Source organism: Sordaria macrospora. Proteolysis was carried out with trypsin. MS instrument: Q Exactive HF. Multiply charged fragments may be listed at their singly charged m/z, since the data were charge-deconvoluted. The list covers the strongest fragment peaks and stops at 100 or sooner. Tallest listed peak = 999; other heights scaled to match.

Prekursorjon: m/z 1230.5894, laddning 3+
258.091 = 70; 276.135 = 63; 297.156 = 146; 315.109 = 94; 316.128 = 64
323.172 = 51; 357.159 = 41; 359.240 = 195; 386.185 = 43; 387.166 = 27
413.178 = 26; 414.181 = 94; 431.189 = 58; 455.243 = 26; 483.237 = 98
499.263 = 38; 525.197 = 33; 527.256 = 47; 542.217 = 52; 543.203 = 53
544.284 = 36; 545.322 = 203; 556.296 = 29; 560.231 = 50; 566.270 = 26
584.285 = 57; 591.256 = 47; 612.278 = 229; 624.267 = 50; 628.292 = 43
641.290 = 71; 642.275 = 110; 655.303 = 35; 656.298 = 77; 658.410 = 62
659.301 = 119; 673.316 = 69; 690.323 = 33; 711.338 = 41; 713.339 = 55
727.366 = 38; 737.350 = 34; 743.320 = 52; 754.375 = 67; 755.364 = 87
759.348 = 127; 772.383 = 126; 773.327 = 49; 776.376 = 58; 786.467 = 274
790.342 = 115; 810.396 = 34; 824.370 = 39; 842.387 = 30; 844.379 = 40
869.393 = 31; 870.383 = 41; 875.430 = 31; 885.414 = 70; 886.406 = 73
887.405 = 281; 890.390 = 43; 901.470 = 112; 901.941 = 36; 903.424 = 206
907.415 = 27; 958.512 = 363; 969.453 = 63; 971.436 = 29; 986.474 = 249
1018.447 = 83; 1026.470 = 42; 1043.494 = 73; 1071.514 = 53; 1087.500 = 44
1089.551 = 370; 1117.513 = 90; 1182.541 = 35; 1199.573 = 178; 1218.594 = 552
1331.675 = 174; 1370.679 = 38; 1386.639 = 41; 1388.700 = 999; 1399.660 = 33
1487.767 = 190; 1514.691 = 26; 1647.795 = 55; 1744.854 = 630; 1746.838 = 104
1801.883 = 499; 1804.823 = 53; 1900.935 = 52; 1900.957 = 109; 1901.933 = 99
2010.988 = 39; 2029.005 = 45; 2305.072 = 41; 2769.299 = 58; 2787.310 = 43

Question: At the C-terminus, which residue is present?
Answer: It is arginine (R).

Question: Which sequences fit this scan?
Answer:
1) ISGTNAEVMPAQWEFQVGPC(cam)VGIEMGDQLWLAR (0.99)

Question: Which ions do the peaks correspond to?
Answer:
- 258.091: int PC(cam)
- 276.135: int FQ
- 297.156: int PAQ
- 315.109: int GPC(cam)
- 316.128: int WE
- 357.159: int PC(cam)V
- 359.240: y3
- 386.185: int AQW
- 414.181: int VGPC(cam)
- 483.237: int PAQW
- 545.322: y4
- 591.256: int QWEF
- 612.278: int PAQWE
- 655.303: b7-18
- 658.410: y5
- 673.316: b7
- 754.375: b8-18
- 755.364: b8-17
- 759.348: int PAQWEF
- 772.383: b8
- 786.467: y6
- 875.430: a9
- 885.414: b9-18
- 886.406: b9-17
- 903.424: b9
- 958.512: y8
- 1071.514: b11
- 1089.551: y9
- 1182.541: b12-17
- 1199.573: b12
- 1218.594: y10
- 1331.675: y11
- 1370.679: y12-18
- 1388.700: y12
- 1487.767: y13
- 1514.691: b14
- 1647.795: y14
- 1744.854: y15
- 1801.883: y16
- 1900.935: y17
- 1901.933: y17 isotope
- 2010.988: y18-18
- 2029.005: y18
- 2769.299: y24-18
- 2787.310: y24

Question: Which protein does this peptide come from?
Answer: Glutamine synthetase (SMACR_09041, A0A8S8ZJC2), residues 193 to 225.